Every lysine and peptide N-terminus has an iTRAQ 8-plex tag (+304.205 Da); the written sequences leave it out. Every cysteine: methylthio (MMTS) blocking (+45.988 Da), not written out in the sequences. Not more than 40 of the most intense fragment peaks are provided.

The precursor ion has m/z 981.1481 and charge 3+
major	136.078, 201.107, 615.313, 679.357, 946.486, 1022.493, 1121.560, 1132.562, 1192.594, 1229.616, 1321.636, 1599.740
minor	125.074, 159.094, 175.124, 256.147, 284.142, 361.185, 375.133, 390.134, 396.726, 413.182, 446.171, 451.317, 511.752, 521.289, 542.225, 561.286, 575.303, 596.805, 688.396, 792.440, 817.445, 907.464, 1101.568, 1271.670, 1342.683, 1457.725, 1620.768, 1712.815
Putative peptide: SESALDDVAEYDIPWEEITLGER (secure, 99%)
Elemental formula: C122[13C]7H197N30[15N]O47
Precursor mass error: +1.4 ppm
Backbone bonds with an ion: 16 of 22
Order not fixed by the main ion series: S1-E2, S3-A4, I18-L20, G21-R23
Identified fragments:
361.19  y3
688.40  y6
817.45  y7
946.49  y8
1132.56  y9
1229.62  y10
615.31  y10^2+
1342.68  y11
1457.73  y12
1620.77  y13
521.29  b2
679.36  b4
792.44  b5
907.46  b6
1022.49  b7
1121.56  b8
1192.59  b9
1321.64  b10
1599.74  b12
1712.82  b13
413.18  int PWE
542.23  int PWEE
136.08  Imm-Y
159.09  Imm-W

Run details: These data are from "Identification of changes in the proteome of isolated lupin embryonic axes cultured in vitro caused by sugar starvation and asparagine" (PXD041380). Species in the dataset: Lupinus albus and Lupinus mutabilis. Experimental condition: material: embryonic axes; time: 96 h in vitro culture; medium: Heller medium. The proteins were cleaved with trypsin. The experiment used Q Exactive as its mass spectrometer.